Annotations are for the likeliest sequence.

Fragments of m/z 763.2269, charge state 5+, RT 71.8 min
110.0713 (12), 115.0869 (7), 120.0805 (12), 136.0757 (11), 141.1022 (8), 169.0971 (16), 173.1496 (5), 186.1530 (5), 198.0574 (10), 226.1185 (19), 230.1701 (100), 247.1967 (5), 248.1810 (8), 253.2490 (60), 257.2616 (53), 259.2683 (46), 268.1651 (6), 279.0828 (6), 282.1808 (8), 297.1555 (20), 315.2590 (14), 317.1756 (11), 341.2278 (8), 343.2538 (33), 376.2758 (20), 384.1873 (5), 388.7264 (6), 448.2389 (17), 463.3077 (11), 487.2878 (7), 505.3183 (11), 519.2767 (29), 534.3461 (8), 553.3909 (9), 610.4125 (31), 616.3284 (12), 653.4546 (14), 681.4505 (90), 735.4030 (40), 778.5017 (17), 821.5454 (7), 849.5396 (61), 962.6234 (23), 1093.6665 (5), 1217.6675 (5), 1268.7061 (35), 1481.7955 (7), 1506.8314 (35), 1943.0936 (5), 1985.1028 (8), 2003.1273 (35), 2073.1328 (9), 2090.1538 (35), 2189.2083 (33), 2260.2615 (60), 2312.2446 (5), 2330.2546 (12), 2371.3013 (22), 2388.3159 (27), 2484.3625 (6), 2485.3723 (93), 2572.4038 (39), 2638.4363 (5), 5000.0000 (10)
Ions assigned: {"immonium H": 110.07, "int. AP-CO": 141.10, "int. AP": 169.10, "int. PQ": 226.12, "intact tag": 230.17, "int. PLG": 268.17, "int. MM(+15.99)": 279.08, "int. PAL": 282.18, "int. PQA": 297.16, "a1+": 315.26, "b1+": 343.25, "y1+": 376.28, "int. SPQA": 384.19, "y4++": 388.73, "y2+": 505.32, "b3+": 553.39, "b4+": 610.41, "a5+": 653.45, "b5+": 681.45, "b6+": 778.50, "a7+": 821.55, "b7+": 849.54, "b8+": 962.62, "b9+": 1093.67, "y8+": 1268.71, "y15-H2O+": 1985.10, "y15+": 2003.13, "y16-NH3+": 2073.13, "y16+": 2090.15, "y17+": 2189.21, "y18+": 2260.26, "y19-NH3+": 2371.30, "y19+": 2388.32, "y20+": 2485.37, "y21+": 2572.40}
Matches:
1. (+229.16)-LPLGAPALMM(+15.99)SPQAVSPGLVRPDLLHERDEK(+229.16) (prob. 0.90)
2. (+229.16)-LPLGAPALM(+15.99)MSPQAVSPGLVRPDLLHERDEK(+229.16) (prob. 0.10)
Calculated monoisotopic mass: 3811.0894 Da
Precursor error: +2.3 ppm
Backbone bonds with an ion: 19 of 30
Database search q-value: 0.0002
From protein: Oil body-associated protein 2A (KIW84_015179, A0A9D5BQ22)
Position in protein: 165-195

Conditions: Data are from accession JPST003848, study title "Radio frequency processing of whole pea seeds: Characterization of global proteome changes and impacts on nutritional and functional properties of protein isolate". The analysed material came from Lathyrus oleraceus subsp. oleraceus. Recorded for this sample: material: seed protein isolate. enzyme=trypsin. These spectra were measured on Q Exactive.